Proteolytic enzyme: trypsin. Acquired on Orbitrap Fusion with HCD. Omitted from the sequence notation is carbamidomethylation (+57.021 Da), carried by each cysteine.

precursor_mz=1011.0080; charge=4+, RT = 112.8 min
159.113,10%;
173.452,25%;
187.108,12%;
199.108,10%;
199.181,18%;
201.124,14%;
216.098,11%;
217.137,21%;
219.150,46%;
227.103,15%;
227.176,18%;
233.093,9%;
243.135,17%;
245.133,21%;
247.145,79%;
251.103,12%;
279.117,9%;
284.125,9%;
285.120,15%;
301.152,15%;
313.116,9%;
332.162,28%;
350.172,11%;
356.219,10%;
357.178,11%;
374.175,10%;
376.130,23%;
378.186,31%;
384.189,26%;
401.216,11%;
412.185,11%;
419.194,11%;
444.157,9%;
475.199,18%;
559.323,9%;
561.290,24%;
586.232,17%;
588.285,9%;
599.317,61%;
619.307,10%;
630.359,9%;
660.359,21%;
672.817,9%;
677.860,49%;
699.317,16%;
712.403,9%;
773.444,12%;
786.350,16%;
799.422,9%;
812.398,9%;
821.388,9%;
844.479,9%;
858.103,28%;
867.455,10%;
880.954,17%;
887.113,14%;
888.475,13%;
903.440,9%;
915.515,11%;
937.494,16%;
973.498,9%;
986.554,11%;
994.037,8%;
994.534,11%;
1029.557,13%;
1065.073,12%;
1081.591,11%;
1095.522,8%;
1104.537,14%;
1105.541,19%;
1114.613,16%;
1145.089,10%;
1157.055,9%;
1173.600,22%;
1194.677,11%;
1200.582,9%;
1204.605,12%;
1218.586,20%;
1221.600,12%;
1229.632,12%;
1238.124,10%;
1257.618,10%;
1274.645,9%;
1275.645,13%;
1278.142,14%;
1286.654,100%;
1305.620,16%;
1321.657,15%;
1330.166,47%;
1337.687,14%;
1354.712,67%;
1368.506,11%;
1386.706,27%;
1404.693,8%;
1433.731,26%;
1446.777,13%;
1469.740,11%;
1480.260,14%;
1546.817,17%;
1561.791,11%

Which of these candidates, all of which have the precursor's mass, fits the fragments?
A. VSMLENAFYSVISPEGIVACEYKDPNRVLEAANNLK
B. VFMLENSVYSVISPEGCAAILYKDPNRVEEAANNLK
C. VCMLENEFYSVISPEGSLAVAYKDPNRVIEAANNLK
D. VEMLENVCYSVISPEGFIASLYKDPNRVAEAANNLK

B = VFMLENSVYSVISPEGCAAILYKDPNRVEEAANNLK. Matched b and y ions stand at 5 for A, 22 for B, 2 for C and 2 for D.

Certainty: 99%
Fragment annotation:
mz,ion
559.323,y5+
630.359,y6+
1354.712,y12+
677.860,y12++
799.422,y14++
880.954,y15++
937.494,y16++
994.037,y17++
1029.557,y18++
1065.073,y19++
1145.089,y20++
1173.600,y21++
1238.124,y22++
858.103,y23+++
1330.166,y24++
887.113,y24+++
1386.706,y25++
247.145,b2+
378.186,b3+
821.388,b7+
1469.740,b13+
1286.654,b23++
1337.687,y12-NH3+
1321.657,y24-NH3++
903.440,b8-NH3+
1278.142,b23-NH3++
219.150,a2+
159.113,int. SV-CO
187.108,int. SV
199.108,int. PE-CO
199.181,int. IL-CO
201.124,int. IS
217.137,int. ML-CO
227.103,int. PE
227.176,int. IL
233.093,int. YS-H2O
243.135,int. LE
245.133,int. ML
251.103,int. YS
279.117,int. FM
284.125,int. PEG
301.152,int. NSV
332.162,int. SVY-H2O
350.172,int. SVY
357.178,int. LEN
374.175,int. MLE
444.157,int. PEGC
586.232,int. PEGCAA
994.534,y17++ isotope